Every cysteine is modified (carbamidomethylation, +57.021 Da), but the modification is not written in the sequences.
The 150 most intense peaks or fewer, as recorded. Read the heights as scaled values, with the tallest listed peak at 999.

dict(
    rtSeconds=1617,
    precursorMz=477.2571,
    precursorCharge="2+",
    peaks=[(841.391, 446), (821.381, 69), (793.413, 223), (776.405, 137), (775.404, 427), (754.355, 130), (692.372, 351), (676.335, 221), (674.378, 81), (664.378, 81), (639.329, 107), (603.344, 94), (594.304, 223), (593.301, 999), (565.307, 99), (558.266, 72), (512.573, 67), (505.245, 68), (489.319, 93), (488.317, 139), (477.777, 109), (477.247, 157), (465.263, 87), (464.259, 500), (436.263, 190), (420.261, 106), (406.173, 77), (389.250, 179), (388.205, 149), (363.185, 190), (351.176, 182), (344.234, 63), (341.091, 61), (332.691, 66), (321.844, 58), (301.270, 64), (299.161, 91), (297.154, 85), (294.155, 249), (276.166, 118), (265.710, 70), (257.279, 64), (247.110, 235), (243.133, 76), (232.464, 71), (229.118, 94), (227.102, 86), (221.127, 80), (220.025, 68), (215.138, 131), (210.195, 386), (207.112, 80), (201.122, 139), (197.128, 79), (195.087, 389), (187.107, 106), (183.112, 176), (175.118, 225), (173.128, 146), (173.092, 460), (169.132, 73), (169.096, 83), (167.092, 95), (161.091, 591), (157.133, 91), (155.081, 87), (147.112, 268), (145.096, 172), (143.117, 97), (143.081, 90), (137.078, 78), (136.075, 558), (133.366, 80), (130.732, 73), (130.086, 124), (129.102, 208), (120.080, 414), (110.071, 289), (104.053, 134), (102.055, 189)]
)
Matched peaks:
161.091: y2 +AA
195.087: b2 +GH
294.155: b3 +V
351.176: b4 +G
464.259: b5 +I
593.301: b6 +E
297.154: b6(2+)
692.372: b7 +V
793.413: b8 +T
143.081: y2-18
775.404: b8-18
388.205: b8-18(2+)
167.092: a2
436.263: a5
565.307: a6
664.378: a7
102.055: imm E
110.071: imm H
465.263: b5 isotope
594.304: b6 isotope
776.405: b8-18 isotope
Assignment: GHVGIEVTAA
Conf.: 0.99
Runners-up: none
Elemental formula: C41H68N12O14 | Calculated monoisotopic mass: 952.4978 Da | Precursor error: +1.9 ppm | Intensity explained: 41% | Bonds covered: 7 of 9 | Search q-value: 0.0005 | From protein: Uncharacterized protein LOC116295620 isoform X1 (LOC116295620, A0A6P8I381) | Residues: 222-231

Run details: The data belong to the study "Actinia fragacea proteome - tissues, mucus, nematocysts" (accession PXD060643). Species: Actinia fragacea. Digestion was done with trypsin. Spectrometer: Q Exactive HF.